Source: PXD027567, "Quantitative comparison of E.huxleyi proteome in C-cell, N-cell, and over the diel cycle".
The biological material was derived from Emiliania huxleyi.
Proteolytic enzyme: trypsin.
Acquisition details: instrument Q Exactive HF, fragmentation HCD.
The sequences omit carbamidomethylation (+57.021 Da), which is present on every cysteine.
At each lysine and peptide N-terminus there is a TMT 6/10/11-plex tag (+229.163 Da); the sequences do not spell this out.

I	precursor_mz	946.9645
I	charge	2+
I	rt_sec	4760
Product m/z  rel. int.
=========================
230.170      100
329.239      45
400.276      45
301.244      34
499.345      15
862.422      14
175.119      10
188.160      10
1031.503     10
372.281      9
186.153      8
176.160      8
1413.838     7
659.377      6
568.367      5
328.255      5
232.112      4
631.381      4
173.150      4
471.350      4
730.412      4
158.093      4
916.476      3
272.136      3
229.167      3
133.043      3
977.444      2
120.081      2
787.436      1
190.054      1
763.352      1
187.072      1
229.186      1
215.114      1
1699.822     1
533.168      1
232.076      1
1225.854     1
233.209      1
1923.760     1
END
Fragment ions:
- 175.119: y1
- 763.352: y7
- 862.422: y8
- 977.444: y9
- 329.239: b1
- 400.276: b2
- 499.345: b3
- 659.377: b4
- 730.412: b5
- 787.436: b6
- 916.476: b7
- 1031.503: b8
- 158.093: y1-NH3
- 272.136: y2-NH3
- 301.244: a1
- 372.281: a2
- 471.350: a3
- 631.381: a4
- 187.072: int. GE
- 232.076: int. CA
- 133.043: imm. C(cam)
- 230.170: tag ion
Putative peptide: VAVCAGEDVGGTCVNR (prob. 99%)
Share of listed intensity explained: 83%
Bond coverage: 10 of 15
Neutral mass: 1891.914 Da
Residues whose order the peaks leave open: G10-N15